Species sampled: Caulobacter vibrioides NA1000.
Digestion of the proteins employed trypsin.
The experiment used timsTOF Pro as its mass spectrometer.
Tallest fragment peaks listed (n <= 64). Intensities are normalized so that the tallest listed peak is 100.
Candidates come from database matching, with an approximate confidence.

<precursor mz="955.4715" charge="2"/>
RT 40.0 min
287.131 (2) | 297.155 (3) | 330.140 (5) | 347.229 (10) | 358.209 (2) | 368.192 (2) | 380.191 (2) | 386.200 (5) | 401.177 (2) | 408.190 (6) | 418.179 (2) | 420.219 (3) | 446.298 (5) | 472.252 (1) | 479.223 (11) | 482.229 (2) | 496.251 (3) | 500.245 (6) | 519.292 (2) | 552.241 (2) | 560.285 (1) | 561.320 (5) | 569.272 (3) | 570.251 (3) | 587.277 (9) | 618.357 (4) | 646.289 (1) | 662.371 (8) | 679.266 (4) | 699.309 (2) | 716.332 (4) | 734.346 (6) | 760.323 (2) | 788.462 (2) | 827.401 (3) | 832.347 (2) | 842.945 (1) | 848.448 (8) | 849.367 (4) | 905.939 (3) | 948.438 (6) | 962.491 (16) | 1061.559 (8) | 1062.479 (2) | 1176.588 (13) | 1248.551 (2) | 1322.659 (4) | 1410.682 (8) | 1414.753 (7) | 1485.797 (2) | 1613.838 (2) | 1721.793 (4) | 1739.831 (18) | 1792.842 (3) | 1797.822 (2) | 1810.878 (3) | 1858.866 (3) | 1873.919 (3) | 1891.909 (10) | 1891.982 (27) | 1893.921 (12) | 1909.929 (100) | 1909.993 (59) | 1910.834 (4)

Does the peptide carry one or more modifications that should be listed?
No modifications to list.

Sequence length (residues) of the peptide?
A total of 18 residues.

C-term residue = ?
Lysine, K.

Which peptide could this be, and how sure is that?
{"VASGANSFDVNWTDVVTK": 0.99}

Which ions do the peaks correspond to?
b4-H2O = 297.155; SGAN internal = 330.140; y3 = 347.229; a5 = 358.209; b5-H2O = 368.192; b5 = 386.200; y4 = 446.298; a6 = 472.252; b6-H2O = 482.229; b6 = 500.245; y5 = 561.320; b7-H2O = 569.272; b7-NH3 = 570.251; b7 = 587.277; y6 = 662.371; b8-H2O = 716.332; b8 = 734.346; b9-NH3 = 832.347; y7 = 848.448; b9 = 849.367; y17++ = 905.939; b10 = 948.438; y8 = 962.491; y9 = 1061.559; b11 = 1062.479; y10 = 1176.588; b12 = 1248.551; y12 = 1410.682; y16-H2O = 1721.793; y16 = 1739.831; y17-H2O = 1792.842; y17 = 1810.878; parent = 1909.929